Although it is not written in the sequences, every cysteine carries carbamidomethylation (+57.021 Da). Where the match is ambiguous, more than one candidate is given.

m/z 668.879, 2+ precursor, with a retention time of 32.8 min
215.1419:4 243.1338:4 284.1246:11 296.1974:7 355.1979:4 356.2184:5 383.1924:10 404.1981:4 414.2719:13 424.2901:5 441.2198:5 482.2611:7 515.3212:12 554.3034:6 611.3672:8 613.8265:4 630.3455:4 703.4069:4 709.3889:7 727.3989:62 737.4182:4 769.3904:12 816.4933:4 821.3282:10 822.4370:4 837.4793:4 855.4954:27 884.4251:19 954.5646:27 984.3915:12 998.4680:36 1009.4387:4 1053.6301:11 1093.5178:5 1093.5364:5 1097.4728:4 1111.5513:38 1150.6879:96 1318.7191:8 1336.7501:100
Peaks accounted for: {"y(4)": 414.2719, "y(5) +T": 515.3212, "y(6) +D": 630.3455, "y(7) +P": 727.3989, "y(8) +K": 855.4954, "y(9) +V": 954.5646, "y(10) +V": 1053.6301, "y(11) +P": 1150.6879, "y(12)(2+) +A": 611.3672, "b(3) +DAP": 284.1246, "b(4) +V": 383.1924, "b(5) +V": 482.2611, "b(8) +KPD": 822.4370, "y(7)-18": 709.3889, "y(7)-18(2+)": 355.1979, "y(8)-18": 837.4793, "p": 1336.7501, "internal PVV": 296.1974, "internal PVVK": 424.2901}
Top candidate: DAPVVKPDTPGLK, probability 0.99
Molecular formula: C60H101N15O19 | Theoretical neutral mass: 1335.7398 Da | Explained intensity: 68% | Bond coverage: 9 of 12 | Observed mass: 1335.743 Da | Order not fixed by the main ion series: P10-K13

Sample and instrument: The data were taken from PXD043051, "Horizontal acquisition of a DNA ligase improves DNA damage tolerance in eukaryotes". In terms of species, the sample is from Adineta vaga. Sample details: material: whole animal soluble protein extract. Proteins were proteolysed with trypsin. Instrument: timsTOF Pro.